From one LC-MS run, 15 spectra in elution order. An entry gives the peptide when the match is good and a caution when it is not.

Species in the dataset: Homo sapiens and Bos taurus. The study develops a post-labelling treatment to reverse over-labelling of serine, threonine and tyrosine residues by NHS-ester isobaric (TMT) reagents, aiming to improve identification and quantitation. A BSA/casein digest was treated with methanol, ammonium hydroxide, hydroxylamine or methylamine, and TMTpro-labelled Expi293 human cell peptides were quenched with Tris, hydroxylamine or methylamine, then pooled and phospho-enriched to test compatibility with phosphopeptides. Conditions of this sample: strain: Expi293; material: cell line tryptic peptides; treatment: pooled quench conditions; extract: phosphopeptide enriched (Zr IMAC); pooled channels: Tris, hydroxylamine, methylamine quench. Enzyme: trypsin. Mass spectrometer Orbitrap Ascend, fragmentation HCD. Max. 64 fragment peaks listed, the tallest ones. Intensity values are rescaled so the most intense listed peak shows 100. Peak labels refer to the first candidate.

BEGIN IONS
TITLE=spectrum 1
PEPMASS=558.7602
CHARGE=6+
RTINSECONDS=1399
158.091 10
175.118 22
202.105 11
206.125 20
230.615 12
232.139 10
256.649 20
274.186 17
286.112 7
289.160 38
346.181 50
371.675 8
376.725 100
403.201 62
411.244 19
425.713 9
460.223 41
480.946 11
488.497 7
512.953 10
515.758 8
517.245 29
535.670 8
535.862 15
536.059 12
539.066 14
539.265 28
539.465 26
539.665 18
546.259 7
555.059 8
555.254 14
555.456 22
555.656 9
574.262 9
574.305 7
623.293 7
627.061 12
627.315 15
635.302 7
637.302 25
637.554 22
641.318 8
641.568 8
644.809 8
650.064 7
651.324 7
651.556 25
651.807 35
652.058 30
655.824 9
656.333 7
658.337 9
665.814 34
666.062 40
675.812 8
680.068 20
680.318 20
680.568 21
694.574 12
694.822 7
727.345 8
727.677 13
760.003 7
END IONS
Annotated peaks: [(175.12, "y1"), (232.14, "y2"), (289.16, "y3"), (346.18, "y4"), (403.20, "y5"), (202.11, "y5^2"), (460.22, "y6"), (230.62, "y6^2"), (517.25, "y7"), (574.26, "y8"), (425.71, "b4^2"), (658.34, "b9^2"), (158.09, "y1-NH3"), (376.73, "b4-H3PO4^2"), (515.76, "b6-H2O^2")]
Candidate: (+304.21)-RAHT(+79.97)PTPGIYM(+15.99)GRPTHSGGGGGGGGGGGGGGGGR
Est. probability: 0.85
Mass error: -8.1 ppm; From protein: Transformer-2 protein homolog alpha (TRA2A, Q13595); Position in protein: 199-232; Organism: Homo sapiens

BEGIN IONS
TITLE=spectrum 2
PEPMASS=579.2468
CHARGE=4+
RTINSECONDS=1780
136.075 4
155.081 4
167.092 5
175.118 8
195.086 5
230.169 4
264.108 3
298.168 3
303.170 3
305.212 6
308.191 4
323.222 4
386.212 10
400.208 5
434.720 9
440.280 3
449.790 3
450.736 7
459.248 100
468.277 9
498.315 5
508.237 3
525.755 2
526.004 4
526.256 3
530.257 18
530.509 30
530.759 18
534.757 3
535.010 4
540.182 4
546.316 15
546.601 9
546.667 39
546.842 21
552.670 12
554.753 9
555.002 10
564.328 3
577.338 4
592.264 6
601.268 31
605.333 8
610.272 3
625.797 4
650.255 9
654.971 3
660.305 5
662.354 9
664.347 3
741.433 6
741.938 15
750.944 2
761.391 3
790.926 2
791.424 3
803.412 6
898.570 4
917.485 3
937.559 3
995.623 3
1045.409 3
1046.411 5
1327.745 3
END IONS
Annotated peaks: [(175.12, "y1"), (298.17, "y4^2"), (508.24, "y8^2"), (468.28, "b1"), (605.33, "b2"), (303.17, "b2^2"), (662.35, "b3"), (400.21, "b4^2"), (650.26, "b8^2"), (664.35, "y5-H3PO4"), (917.49, "y8-H3PO4"), (459.25, "y8-H3PO4^2"), (625.80, "y11-H3PO4^2"), (434.72, "b5-H3PO4^2"), (601.27, "b8-H3PO4^2"), (440.28, "a1"), (577.34, "a2"), (554.75, "p-H3PO4^4"), (155.08, "int. PG"), (167.09, "int. HG-CO"), (195.09, "int. HG"), (136.08, "imm. Y"), (305.21, "tag ion"), (555.00, "p-H3PO4^4 13C")]
Candidate: (+304.21)-YHGHS(+79.97)MSDPGVS(+79.97)YRTR
Est. probability: 0.85
Other contenders: (+304.21)-YHGHS(+79.97)MSDPGVSYRT(+79.97)R (0.10)
The fragments leave the site open.
Mass error: -6.2 ppm

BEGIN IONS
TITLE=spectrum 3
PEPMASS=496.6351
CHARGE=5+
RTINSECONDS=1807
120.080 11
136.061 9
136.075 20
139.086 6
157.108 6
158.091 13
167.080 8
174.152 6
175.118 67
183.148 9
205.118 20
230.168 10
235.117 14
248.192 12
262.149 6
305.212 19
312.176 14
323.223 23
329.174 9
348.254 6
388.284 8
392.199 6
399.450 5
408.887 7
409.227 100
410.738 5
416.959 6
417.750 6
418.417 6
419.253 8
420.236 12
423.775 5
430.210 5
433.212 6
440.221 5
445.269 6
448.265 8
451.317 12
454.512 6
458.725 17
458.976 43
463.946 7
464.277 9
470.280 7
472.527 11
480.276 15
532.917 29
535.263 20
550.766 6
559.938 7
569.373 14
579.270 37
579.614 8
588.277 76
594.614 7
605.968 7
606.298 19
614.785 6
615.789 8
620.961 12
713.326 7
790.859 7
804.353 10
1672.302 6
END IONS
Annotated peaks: [(175.12, "y1"), (312.18, "y2"), (409.23, "y3"), (205.12, "y3^2"), (420.24, "b1"), (535.26, "b2"), (440.22, "b5^2"), (579.27, "b7^2"), (532.92, "b11^3"), (157.11, "y1-H2O"), (158.09, "y1-NH3"), (392.20, "y3-NH3"), (433.21, "y7-H2O^2"), (713.33, "b9-NH3^2"), (136.08, "imm. Y"), (305.21, "tag ion")]
Candidate: (+304.21)-DDTSRYDERPGPS(+79.97)PLPHR
Est. probability: 0.85
Mass error: -9.0 ppm

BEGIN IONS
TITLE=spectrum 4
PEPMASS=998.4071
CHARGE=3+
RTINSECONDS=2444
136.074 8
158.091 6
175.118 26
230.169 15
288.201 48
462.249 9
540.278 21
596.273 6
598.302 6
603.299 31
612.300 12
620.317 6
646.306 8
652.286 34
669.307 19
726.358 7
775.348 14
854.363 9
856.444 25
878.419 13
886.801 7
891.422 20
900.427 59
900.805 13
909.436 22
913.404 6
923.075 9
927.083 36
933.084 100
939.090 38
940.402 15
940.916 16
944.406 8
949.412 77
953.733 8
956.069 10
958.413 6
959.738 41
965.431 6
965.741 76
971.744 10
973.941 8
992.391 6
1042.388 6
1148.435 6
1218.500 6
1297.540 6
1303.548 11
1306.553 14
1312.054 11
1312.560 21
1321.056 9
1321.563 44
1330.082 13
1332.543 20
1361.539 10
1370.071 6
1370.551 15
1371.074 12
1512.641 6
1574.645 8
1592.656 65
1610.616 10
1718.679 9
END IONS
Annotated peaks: [(175.12, "y1"), (596.27, "y6"), (854.36, "y10"), (1218.50, "y14"), (1332.54, "y16"), (1592.66, "y18"), (462.25, "b7^2"), (1718.68, "b14"), (158.09, "y1-NH3"), (1574.65, "y18-H2O"), (540.28, "b9-H3PO4^2"), (652.29, "b11-H3PO4^2"), (949.41, "b17-H3PO4^2"), (965.74, "p-H3PO4^3"), (992.39, "p-H2O^3"), (136.07, "imm. Y")]
Candidate: (+304.21)-GGSFGGRSS(+79.97)GS(+79.97)PYGGGYGSGGGSGGYGSR
Est. probability: 0.50
Other contenders: (+304.21)-GGSFGGRS(+79.97)SGS(+79.97)PYGGGYGSGGGSGGYGSR (0.35)
The fragments leave the site open.

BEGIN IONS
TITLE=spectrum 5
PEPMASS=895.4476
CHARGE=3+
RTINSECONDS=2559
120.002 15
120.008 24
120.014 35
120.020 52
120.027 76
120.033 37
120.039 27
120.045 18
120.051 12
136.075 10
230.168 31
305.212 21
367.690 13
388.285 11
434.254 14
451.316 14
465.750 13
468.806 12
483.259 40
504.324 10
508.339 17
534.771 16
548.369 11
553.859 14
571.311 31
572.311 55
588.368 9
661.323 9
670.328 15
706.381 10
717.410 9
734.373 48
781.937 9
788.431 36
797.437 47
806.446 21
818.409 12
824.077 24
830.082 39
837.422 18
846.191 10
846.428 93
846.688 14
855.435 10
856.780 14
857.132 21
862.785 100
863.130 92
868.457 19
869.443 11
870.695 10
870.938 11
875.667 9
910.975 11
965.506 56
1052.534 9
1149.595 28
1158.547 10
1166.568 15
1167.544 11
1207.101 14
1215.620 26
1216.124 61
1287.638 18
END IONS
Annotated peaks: [(451.32, "y1"), (508.34, "y2"), (468.81, "b3^2"), (504.32, "b4^2"), (553.86, "b5^2"), (588.37, "b6-H3PO4^2"), (717.41, "b8-H3PO4^2"), (781.94, "b9-H3PO4^2"), (910.98, "b11-H3PO4^2"), (862.79, "p-H3PO4^3"), (305.21, "tag ion")]
Candidate: (+304.21)-K(+304.21)AQAVS(+79.97)EEEEEEEGK(+304.21)
Est. probability: 0.90
Mass error: -7.5 ppm; From protein: ATP-dependent RNA helicase DDX24 (DDX24, Q9GZR7); Position in protein: 77-91; Organism: Homo sapiens

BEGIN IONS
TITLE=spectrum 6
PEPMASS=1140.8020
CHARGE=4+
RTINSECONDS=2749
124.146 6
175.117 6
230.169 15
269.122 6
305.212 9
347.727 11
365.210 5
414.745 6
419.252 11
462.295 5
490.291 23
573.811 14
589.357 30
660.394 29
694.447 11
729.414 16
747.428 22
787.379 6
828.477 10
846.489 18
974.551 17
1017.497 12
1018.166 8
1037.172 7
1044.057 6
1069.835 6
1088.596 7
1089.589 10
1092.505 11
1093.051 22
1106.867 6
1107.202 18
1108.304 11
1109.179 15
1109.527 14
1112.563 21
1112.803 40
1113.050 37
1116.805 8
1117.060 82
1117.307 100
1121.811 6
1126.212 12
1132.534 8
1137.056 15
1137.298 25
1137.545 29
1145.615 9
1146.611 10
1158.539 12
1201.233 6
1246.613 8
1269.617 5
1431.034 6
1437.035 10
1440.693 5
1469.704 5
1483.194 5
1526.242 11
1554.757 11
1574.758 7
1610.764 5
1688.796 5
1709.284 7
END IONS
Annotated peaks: [(175.12, "y1"), (694.45, "y3"), (347.73, "y3^2"), (419.25, "b1"), (490.29, "b2"), (589.36, "b3"), (660.39, "b4"), (747.43, "b5"), (846.49, "b6"), (974.55, "b7"), (1088.60, "b8"), (1145.62, "b9"), (1554.76, "y11-H3PO4"), (1610.76, "y27-H3PO4^2"), (729.41, "b5-H2O"), (828.48, "b6-H2O"), (462.30, "a2"), (269.12, "int. NGP"), (305.21, "tag ion"), (1146.61, "b9 13C")]
Candidate: (+304.21)-NAVASVQNGPGGGPSSSSIGSASK(+304.21)SDESS(+79.97)TEETDK(+304.21)SR
Est. probability: 0.20
Other contenders: (+304.21)-NAVASVQNGPGGGPSSSSIGSASK(+304.21)SDES(+79.97)STEETDK(+304.21)SR (0.15); (+304.21)-NAVASVQNGPGGGPSSSSIGSASK(+304.21)SDESSTEET(+79.97)DK(+304.21)SR (0.15); (+304.21)-NAVASVQNGPGGGPSSSSIGSASK(+304.21)SDESST(+79.97)EETDK(+304.21)SR (0.05)
The fragments leave the site open.

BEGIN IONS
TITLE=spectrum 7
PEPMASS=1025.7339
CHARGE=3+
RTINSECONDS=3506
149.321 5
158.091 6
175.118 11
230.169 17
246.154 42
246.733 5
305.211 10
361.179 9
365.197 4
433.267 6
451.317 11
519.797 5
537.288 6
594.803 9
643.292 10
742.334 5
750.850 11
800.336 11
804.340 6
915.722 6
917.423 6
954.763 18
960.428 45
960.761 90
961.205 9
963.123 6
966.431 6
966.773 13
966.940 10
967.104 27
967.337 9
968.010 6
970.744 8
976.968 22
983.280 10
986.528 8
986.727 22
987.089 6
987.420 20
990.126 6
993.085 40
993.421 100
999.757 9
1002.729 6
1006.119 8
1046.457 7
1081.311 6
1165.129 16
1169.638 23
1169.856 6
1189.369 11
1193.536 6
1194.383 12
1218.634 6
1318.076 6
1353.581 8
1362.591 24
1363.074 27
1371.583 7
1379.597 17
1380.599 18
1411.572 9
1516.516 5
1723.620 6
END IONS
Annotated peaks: [(175.12, "y1"), (246.15, "y2"), (361.18, "y3"), (804.34, "y7"), (917.42, "y8"), (1046.46, "y9"), (1193.54, "y10"), (1379.60, "y12"), (433.27, "b2"), (643.29, "b10^2"), (158.09, "y1-NH3"), (986.53, "b8-NH3"), (993.09, "p-H3PO4^3"), (305.21, "tag ion"), (993.42, "p-H3PO4^3 13C"), (1380.60, "y12 13C")]
Candidate: (+304.21)-GAASQARGS(+79.97)DS(+79.97)EDGEFEIQAEDDAR
Est. probability: 0.40
Other contenders: (+304.21)-GAAS(+79.97)QARGSDS(+79.97)EDGEFEIQAEDDAR (0.40); (+304.21)-GAAS(+79.97)QARGS(+79.97)DSEDGEFEIQAEDDAR (0.05)
The fragments leave the site open.
From protein: ATP-dependent RNA helicase DDX54 (DDX54, Q8TDD1); Position in protein: 31-55; Organism: Homo sapiens

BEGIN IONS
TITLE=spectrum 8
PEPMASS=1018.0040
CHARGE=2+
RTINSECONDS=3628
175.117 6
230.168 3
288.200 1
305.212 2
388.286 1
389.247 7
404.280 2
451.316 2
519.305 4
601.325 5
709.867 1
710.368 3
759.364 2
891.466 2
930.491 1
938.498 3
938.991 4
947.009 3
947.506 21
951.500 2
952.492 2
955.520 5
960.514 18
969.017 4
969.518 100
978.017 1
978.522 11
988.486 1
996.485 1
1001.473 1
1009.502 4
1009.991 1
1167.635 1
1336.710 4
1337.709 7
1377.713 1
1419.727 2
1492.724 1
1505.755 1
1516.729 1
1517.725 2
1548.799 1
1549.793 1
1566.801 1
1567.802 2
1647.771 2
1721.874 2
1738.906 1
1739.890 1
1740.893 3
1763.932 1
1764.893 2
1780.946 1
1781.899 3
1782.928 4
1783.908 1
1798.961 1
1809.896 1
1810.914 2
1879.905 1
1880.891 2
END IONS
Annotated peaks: [(175.12, "y1"), (288.20, "y2"), (389.25, "y3"), (601.33, "y5"), (404.28, "b1"), (519.31, "b2"), (709.87, "y12-H3PO4^2"), (1336.71, "b9-H3PO4"), (969.02, "p-H3PO4^2"), (305.21, "tag ion")]
Candidate: (+304.21)-VDNLTYRTS(+79.97)PDTLR
Est. probability: 0.75
Other contenders: (+304.21)-VDNLT(+79.97)YRTSPDTLR (0.10); (+304.21)-VDNLTYRT(+79.97)SPDTLR (0.05)
The fragments leave the site open.
From protein: Serine/arginine-rich splicing factor 2 (SRSF2, Q01130); Position in protein: 18-31; Organism: Homo sapiens

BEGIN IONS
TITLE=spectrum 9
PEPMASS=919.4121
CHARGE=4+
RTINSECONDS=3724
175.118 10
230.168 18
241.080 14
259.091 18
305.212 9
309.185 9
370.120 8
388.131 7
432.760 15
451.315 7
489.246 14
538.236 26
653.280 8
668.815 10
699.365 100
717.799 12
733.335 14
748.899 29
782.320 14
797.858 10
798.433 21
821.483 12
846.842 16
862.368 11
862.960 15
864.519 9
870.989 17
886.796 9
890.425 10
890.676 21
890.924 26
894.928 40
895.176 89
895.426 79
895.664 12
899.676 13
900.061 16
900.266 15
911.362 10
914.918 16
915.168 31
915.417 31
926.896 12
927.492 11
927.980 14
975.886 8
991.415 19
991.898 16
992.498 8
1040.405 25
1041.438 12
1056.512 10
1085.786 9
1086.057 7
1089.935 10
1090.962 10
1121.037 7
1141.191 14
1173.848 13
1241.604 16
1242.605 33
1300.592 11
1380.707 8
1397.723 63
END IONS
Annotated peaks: [(175.12, "y1"), (864.52, "y4"), (432.76, "y4^2"), (1397.72, "y9"), (699.37, "y9^2"), (748.90, "y10^2"), (798.43, "y11^2"), (862.96, "y12^2"), (1056.51, "y15^2"), (1121.04, "y16^2"), (1300.59, "y19^2"), (538.24, "b7^2"), (653.28, "b9^2"), (717.80, "b10^2"), (782.32, "b11^2"), (846.84, "b12^2"), (911.36, "b13^2"), (975.89, "b14^2"), (1040.41, "b15^2"), (1089.94, "b16^2"), (1380.71, "y9-NH3"), (309.19, "b3-H3PO4^2"), (489.25, "b7-H3PO4^2"), (668.82, "b10-H3PO4^2"), (733.34, "b11-H3PO4^2"), (797.86, "b12-H3PO4^2"), (862.37, "b13-H3PO4^2"), (926.90, "b14-H3PO4^2"), (991.42, "b15-H3PO4^2"), (894.93, "p-H3PO4^4"), (914.92, "p-H2O^4"), (915.17, "p-NH3^4"), (241.08, "int. EE-H2O"), (259.09, "int. EE"), (370.12, "int. EEE-H2O"), (388.13, "int. EEE"), (305.21, "tag ion"), (895.18, "p-H3PO4^4 13C"), (895.43, "p-H3PO4^4 13C2"), (915.42, "p-NH3^4 13C")]
Candidate: (+304.21)-RSS(+79.97)TSGDTEEEEEEEVVPFSSDEQK(+304.21)R
Est. probability: 0.50
Other contenders: (+304.21)-RS(+79.97)STSGDTEEEEEEEVVPFSSDEQK(+304.21)R (0.40); (+304.21)-RSSTS(+79.97)GDTEEEEEEEVVPFSSDEQK(+304.21)R (0.05)
The fragments leave the site open.
From protein: Zinc finger protein 185 (ZNF185, O15231); Position in protein: 151-176; Organism: Homo sapiens

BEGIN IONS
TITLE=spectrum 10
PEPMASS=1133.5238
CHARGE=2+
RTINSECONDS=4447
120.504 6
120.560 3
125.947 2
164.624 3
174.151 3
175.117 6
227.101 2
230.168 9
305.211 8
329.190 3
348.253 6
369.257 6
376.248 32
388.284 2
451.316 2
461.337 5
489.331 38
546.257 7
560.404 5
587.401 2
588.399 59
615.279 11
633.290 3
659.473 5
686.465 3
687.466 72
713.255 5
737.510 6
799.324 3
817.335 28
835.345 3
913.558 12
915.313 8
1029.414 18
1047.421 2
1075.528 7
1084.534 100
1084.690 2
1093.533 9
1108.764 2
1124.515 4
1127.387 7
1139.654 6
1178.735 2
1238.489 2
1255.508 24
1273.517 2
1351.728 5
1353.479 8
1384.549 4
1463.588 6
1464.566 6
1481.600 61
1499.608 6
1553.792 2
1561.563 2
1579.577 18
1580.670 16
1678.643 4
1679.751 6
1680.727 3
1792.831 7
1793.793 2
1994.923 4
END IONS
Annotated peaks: [(175.12, "y1"), (546.26, "y4"), (713.26, "y5"), (915.31, "y7"), (1127.39, "y9"), (1353.48, "y11"), (1579.58, "y13"), (1678.64, "y14"), (376.25, "b1"), (489.33, "b2"), (588.40, "b3"), (687.47, "b4"), (913.56, "b6"), (1139.65, "b8"), (1351.73, "b10"), (1553.79, "b12"), (615.28, "y5-H3PO4"), (817.34, "y7-H3PO4"), (1029.41, "y9-H3PO4"), (1255.51, "y11-H3PO4"), (1384.55, "y12-H3PO4"), (1481.60, "y13-H3PO4"), (1561.56, "y13-H2O"), (1580.67, "y14-H3PO4"), (1792.83, "y16-H3PO4"), (348.25, "a1"), (461.34, "a2"), (560.40, "a3"), (659.47, "a4"), (1084.53, "p-H3PO4^2"), (1124.52, "p-H2O^2"), (227.10, "int. PE"), (305.21, "tag ion")]
Candidate: (+304.21)-ALVVPEPEPDSDS(+79.97)NQER
Est. probability: 0.98
Mass error: -6.9 ppm

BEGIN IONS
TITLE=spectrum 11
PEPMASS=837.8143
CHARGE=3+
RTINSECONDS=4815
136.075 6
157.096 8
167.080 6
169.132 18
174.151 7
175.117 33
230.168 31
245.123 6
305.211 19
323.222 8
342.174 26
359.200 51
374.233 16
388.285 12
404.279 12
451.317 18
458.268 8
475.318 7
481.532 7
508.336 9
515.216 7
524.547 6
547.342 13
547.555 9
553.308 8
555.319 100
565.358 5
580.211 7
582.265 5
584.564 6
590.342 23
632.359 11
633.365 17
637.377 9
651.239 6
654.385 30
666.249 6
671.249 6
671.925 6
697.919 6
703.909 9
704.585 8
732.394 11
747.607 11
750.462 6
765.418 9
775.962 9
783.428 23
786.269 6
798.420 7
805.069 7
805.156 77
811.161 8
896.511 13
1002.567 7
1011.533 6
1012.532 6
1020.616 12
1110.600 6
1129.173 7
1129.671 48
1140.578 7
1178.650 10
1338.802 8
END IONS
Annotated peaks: [(451.32, "y1"), (508.34, "y2"), (637.38, "y3"), (750.46, "y4"), (1338.80, "y9"), (1020.62, "y13^2"), (1002.57, "b12^2"), (775.96, "b9-H3PO4^2"), (805.16, "p-H3PO4^3"), (305.21, "tag ion")]
Candidate: (+304.21)-S(+79.97)PTK(+304.21)APHLQLIEGK(+304.21)
Est. probability: 0.99
Mass error: -9.3 ppm; From protein: Band 4.1-like protein 2 (EPB41L2, O43491); Position in protein: 598-611; Organism: Homo sapiens

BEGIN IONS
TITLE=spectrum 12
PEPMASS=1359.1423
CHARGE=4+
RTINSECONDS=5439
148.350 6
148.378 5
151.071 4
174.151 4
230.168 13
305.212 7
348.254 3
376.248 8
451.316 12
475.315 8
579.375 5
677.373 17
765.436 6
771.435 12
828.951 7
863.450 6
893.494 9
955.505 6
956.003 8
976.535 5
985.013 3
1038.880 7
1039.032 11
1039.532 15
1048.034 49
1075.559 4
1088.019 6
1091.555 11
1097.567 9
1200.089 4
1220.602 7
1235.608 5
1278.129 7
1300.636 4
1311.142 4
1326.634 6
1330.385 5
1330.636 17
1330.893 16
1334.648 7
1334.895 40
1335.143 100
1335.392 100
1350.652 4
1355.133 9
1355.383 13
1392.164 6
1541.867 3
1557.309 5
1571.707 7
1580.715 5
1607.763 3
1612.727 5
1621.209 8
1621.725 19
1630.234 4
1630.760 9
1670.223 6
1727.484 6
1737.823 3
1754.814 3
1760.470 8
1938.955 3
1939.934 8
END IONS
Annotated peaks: [(451.32, "y1"), (579.38, "y2"), (765.44, "y4"), (893.49, "y6"), (1541.87, "y9"), (771.44, "y9^2"), (828.95, "y10^2"), (1048.03, "y14^2"), (1097.57, "y15^2"), (1335.14, "y19^2"), (376.25, "b1"), (475.32, "b2"), (677.37, "b4"), (863.45, "b5"), (976.54, "b6"), (1091.56, "b7"), (1220.60, "b8"), (955.51, "b11^2"), (1670.22, "b24^2"), (1039.03, "y14-H2O^2"), (1326.63, "y19-NH3^2"), (1330.64, "b9-H2O"), (1571.71, "b23-H3PO4^2"), (348.25, "a1"), (1334.65, "p-H3PO4^4"), (305.21, "tag ion"), (956.00, "b11^2 13C"), (1039.53, "y14-H2O^2 13C"), (1334.90, "p-H3PO4^4 13C")]
Candidate: (+304.21)-AVSDWIDEQEK(+304.21)GSSEQAES(+79.97)DNMDVPPEDDSK(+304.21)EGAGEQK(+304.21)
Est. probability: 0.35
Other contenders: (+304.21)-AVSDWIDEQEK(+304.21)GSS(+79.97)EQAESDNMDVPPEDDSK(+304.21)EGAGEQK(+304.21) (0.30); (+304.21)-AVSDWIDEQEK(+304.21)GS(+79.97)SEQAESDNMDVPPEDDSK(+304.21)EGAGEQK(+304.21) (0.25)
The fragments leave the site open.
From protein: Interleukin enhancer-binding factor 3 (ILF3, Q12906); Position in protein: 44-81; Organism: Homo sapiens

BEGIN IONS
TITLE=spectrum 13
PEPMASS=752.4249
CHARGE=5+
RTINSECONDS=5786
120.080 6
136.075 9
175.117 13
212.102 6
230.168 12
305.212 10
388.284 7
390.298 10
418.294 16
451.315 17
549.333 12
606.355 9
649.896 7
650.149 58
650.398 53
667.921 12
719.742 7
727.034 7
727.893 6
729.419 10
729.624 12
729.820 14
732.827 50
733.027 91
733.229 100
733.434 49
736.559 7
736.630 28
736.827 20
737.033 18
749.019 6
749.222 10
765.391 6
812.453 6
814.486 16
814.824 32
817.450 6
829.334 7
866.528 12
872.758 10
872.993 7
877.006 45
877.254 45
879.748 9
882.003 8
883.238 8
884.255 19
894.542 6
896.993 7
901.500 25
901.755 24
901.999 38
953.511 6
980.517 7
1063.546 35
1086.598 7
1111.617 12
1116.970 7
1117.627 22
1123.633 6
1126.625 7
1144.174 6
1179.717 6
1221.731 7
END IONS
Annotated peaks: [(175.12, "y1"), (667.92, "y8^2"), (866.53, "y14^3"), (418.29, "b1"), (549.33, "b2"), (606.36, "b3"), (817.45, "b5"), (980.52, "b6"), (1063.55, "b7-H3PO4"), (390.30, "a1"), (732.83, "p-H3PO4^5"), (749.02, "p-NH3^5"), (136.08, "imm. Y"), (305.21, "tag ion"), (733.03, "p-H3PO4^5 13C"), (733.23, "p-H3PO4^5 13C2"), (733.43, "p-H3PO4^5 13C3"), (749.22, "p-NH3^5 13C")]
Candidate: (+304.21)-IMGPNYT(+79.97)PGK(+304.21)K(+304.21)EDLYLK(+304.21)PIQR
Est. probability: 0.85
Mass error: -7.1 ppm

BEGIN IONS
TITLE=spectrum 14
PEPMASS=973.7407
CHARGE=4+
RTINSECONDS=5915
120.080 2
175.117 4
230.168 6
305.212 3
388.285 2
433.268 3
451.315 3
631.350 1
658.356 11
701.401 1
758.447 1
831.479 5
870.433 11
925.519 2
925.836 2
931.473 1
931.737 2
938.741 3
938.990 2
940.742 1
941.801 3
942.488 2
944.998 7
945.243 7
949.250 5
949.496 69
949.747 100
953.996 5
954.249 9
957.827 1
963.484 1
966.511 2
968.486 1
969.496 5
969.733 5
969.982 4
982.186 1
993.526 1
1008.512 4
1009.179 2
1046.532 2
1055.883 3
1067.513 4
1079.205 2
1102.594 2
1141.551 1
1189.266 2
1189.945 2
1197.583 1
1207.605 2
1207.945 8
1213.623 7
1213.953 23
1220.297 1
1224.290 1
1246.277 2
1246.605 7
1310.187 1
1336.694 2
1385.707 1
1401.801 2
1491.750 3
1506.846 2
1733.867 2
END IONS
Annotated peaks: [(175.12, "y1"), (658.36, "y7"), (870.43, "y9"), (969.50, "y10"), (1401.80, "y11"), (701.40, "y11^2"), (831.48, "y13^2"), (433.27, "b1"), (949.25, "p-H3PO4^4"), (120.08, "imm. F"), (305.21, "tag ion")]
Candidate: (+304.21)-QQSTSSDRVSQT(+79.97)PESLDFLK(+304.21)VPDQGAAGVR
Est. probability: 0.15
Other contenders: (+304.21)-QQS(+79.97)TSSDRVSQTPESLDFLK(+304.21)VPDQGAAGVR (0.10); (+304.21)-QQSTSSDRVSQTPES(+79.97)LDFLK(+304.21)VPDQGAAGVR (0.10); (+304.21)-QQSTSSDRVS(+79.97)QTPESLDFLK(+304.21)VPDQGAAGVR (0.10)
The fragments leave the site open.

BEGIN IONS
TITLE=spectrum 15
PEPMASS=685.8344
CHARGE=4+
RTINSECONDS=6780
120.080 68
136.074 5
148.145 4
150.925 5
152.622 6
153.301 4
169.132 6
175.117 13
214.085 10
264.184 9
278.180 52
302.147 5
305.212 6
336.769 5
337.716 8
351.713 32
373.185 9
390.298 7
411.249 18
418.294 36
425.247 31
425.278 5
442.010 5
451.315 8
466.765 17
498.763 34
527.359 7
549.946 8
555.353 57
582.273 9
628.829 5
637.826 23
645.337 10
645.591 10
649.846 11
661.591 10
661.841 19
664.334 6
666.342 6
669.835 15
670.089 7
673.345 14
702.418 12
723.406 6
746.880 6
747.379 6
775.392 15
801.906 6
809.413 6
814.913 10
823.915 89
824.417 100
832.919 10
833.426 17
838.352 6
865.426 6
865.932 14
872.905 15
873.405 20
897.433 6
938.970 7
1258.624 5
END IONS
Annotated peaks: [(175.12, "y1"), (872.91, "y15^2"), (582.27, "y15^3"), (418.29, "b1"), (555.35, "b2"), (278.18, "b2^2"), (702.42, "b3"), (351.71, "b3^2"), (425.25, "b4^2"), (498.76, "b5^2"), (637.83, "y11-H3PO4^2"), (673.35, "y12-H3PO4^2"), (746.88, "y13-H3PO4^2"), (775.39, "y14-H3PO4^2"), (823.92, "y15-H3PO4^2"), (897.43, "y16-H3PO4^2"), (390.30, "a1"), (527.36, "a2"), (669.84, "p-CH4SO^4"), (302.15, "int. PGF"), (373.19, "int. PGFA"), (120.08, "imm. F"), (136.07, "imm. Y"), (305.21, "tag ion"), (670.09, "p-CH4SO^4 13C"), (747.38, "y13-H3PO4^2 13C"), (824.42, "y15-H3PO4^2 13C"), (873.41, "y15^2 13C")]
Candidate: (+304.21)-LHFFM(+15.99)PGFAPLTSRGS(+79.97)QQYR
Est. probability: 0.45
Other contenders: (+304.21)-LHFFM(+15.99)PGFAPLTS(+79.97)RGSQQYR (0.35); (+304.21)-LHFFM(+15.99)PGFAPLT(+79.97)SRGSQQYR (0.15)
The fragments leave the site open.